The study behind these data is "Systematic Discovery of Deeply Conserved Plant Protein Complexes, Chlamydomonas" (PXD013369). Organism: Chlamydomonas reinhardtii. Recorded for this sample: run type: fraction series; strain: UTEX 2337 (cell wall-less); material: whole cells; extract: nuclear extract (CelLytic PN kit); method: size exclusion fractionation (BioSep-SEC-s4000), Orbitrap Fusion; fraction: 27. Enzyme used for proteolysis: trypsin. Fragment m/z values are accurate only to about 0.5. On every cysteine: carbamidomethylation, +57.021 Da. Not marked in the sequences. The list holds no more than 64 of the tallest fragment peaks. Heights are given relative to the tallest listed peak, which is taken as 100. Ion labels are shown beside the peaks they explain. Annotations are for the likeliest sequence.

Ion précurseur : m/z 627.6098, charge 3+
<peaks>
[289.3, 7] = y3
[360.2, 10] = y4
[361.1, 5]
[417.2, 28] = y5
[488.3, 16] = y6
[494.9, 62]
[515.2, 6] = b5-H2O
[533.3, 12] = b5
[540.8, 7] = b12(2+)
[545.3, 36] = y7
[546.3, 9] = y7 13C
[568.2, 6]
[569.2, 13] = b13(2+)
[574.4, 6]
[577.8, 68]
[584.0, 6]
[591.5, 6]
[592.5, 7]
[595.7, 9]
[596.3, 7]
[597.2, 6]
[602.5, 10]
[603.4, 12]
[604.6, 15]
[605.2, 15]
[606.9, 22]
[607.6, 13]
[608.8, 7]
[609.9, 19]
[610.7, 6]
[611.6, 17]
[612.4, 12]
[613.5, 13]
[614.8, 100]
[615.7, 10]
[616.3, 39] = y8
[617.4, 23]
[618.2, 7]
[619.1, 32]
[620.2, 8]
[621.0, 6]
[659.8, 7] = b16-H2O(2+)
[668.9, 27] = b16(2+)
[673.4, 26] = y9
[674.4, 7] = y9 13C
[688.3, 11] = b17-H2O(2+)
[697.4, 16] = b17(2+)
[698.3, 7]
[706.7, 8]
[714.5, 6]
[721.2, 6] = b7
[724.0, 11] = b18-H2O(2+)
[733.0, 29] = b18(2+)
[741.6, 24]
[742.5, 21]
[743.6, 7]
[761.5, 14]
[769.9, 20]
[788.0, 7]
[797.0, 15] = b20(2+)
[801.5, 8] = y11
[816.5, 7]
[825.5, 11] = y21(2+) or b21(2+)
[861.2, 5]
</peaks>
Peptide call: CAETASTSSGGAGAGAGAGAGGR, probability 0.99
Formula: C70H117N27O32S
Monoisotopic mass: 1879.8079 Da
Precursor mass error: -0.2 ppm
Explained intensity: 35%
Organism: Chlamydomonas reinhardtii